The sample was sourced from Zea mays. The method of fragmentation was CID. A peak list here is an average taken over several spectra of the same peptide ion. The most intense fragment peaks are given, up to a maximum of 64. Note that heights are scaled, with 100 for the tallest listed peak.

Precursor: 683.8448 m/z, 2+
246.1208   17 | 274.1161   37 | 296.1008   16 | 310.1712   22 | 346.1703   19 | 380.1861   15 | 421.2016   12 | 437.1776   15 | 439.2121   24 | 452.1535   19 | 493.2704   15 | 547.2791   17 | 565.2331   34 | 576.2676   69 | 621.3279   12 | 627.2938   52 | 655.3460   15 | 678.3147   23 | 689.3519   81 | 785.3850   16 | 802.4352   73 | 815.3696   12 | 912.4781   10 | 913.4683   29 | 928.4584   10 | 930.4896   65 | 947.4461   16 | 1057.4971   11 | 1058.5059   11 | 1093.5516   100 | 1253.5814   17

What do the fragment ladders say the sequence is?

The 2+ precursor ion, m/z 683.8448, has neutral mass 1365.675 Da.

y fragments, read from the C-terminus, starting with one water and one proton (19.018):
y2 310.1712: +291.1534 = a gap that could be K + Y
y3 439.2121: +129.0409 = E
y4 576.2676: +137.0555 = H
y5 689.3519: +113.0843 = L/I
y6 802.4352: +113.0833 = L/I
y7 930.4896: +128.0544 = Q
y8 1093.5516: +163.0620 = Y
y? 1253.5814: +160.0298 = a gap that could be C + G
Remainder from the last y ion to MH+: 113.10 = L/I

b ions, from the N-terminus, starting at a proton (1.007):
b2 274.1161: +273.1088 = a gap that could be S + W
b3 437.1776: +163.0615 = Y
b4 565.2331: +128.0555 = Q
b5 678.3147: +113.0816 = L/I
b7 928.4584: +250.1437 = a gap that could be H + L/I
b8 1057.4971: +129.0387 = E
Remainder from the last b ion to MH+ minus water: 291.17 = a gap that could be K + Y

Putting the steps together: L(160.0298 Da)YQLLHE(291.1534 Da). This is not a full sequence. Read L as L or I.

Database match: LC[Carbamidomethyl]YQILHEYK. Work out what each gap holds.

160.0298 Da is C[Carbamidomethyl], whose residues add up to 160.031.
291.1534 Da is YK, whose residues add up to 291.158.
Calculated mass 1365.675 Da; observed 1365.675 Da.

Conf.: confident
Fragment annotation:
  246.1208 a2+
  274.1161 b2+
  310.1712 y2+
  380.1861 int. LHE
  421.2016 y3-H2O+
  437.1776 b3+
  439.2121 y3+
  452.1535 int. C[Carbamidomethyl]YQ
  493.2704 int. ILHE
  547.2791 y8++
  565.2331 b4+
  576.2676 y4+
  627.2938 y9++
  678.3147 b5+
  689.3519 y5+
  802.4352 y6+
  912.4781 y7-H2O+
  913.4683 y7-NH3+
  928.4584 b7+
  930.4896 y7+
  1057.4971 b8+
  1058.5059 b8+ isotope
  1093.5516 y8+
  1253.5814 y9+